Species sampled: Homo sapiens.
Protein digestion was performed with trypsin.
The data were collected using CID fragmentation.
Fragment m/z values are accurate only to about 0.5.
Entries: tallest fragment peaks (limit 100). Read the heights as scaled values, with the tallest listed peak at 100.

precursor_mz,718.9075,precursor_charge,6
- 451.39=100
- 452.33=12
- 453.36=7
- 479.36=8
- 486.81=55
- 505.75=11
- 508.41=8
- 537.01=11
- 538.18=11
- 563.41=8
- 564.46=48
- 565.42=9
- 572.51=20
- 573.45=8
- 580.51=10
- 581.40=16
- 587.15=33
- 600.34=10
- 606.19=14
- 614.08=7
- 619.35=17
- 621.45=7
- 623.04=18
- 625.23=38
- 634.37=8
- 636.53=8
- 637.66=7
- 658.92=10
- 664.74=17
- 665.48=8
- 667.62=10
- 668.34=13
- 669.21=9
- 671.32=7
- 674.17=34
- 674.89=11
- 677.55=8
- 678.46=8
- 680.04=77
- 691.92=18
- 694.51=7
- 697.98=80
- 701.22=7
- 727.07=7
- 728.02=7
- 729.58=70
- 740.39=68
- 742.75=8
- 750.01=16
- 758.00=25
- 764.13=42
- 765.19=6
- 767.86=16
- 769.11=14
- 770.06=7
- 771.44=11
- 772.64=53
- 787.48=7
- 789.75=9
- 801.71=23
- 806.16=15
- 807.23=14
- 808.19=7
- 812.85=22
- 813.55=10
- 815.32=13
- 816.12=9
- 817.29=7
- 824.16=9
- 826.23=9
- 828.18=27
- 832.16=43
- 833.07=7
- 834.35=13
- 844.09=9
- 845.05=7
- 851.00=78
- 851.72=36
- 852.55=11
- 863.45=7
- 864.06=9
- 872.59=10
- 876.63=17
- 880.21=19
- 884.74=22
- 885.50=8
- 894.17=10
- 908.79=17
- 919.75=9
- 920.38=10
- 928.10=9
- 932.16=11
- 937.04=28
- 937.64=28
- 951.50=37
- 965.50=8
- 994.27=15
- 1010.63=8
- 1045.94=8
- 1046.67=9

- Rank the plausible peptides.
  (tmtpro)-YGK(tmtpro)DATNVGDEGGFAPNILENK(tmtpro)EGLELLK(tmtpro) 99%

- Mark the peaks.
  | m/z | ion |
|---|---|
| 451.39 | y1 |
| 452.33 | y1 13C |
| 479.36 | b3(2+) |
| 537.01 | b4(2+) |
| 564.46 | y2 |
| 565.42 | y2 13C |
| 572.51 | b5(2+) |
| 623.04 | b6(2+) |
| 677.55 | y3 |
| 680.04 | b7(2+) |
| 729.58 | b8(2+) |
| 740.39 | y14(3+) |
| 764.13 | y15(3+) |
| 832.16 | y17(3+) |
| 851.00 | y18(3+) |
| 880.21 | b11(2+) |
| 919.75 | y5 |
| 951.50 | y21(3+) |
| 1010.63 | b14(2+) |